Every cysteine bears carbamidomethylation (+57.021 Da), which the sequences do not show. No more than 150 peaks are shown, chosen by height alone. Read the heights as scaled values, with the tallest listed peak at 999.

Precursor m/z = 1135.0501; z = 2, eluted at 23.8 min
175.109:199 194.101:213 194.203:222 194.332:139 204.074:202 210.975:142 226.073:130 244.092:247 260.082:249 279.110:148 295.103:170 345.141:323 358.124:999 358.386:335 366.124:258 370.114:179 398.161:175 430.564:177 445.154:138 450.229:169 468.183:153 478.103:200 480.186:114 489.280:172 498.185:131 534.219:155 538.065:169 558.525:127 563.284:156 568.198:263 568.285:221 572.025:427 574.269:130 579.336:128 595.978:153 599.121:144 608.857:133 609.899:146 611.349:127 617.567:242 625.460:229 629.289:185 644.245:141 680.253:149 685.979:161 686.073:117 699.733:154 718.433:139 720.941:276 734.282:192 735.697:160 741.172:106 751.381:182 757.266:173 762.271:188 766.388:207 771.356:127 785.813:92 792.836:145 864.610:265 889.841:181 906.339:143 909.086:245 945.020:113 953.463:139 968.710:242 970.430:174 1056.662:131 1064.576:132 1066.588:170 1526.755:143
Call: GGGADSAQVFTDVGLAFLSDTIK
Posterior probability: 0.90
Modified residues: none; Theoretical neutral mass: 2268.1274 Da; Cleavages seen: 6 of 22; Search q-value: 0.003; Neutral mass: 2268.086 Da
Assigned peaks:
563.28  y5
1064.58  y10
1526.76  y14
358.12  b5
445.15  b6
644.25  b8
498.19  b7-H2O

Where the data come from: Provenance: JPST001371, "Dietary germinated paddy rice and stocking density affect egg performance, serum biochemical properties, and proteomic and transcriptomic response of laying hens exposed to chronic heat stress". Sampled organism(s): Gallus gallus. Laying hens under chronic cyclic heat stress were raised at low or high stocking density and fed diets with 0, 74 or 148 g/kg germinated paddy rice in a 2 × 3 factorial design. Serum was sampled at 0, 7 and 14 weeks and analysed by shotgun proteomics to find proteins responding to density and diet. Conditions of this sample: strain: Hy-line Brown; material: serum; heat stress: chronic cyclic 27-35 °C; method: nanoLC-MS/MS Q-TOF positive mode. The proteins had been digested by trypsin.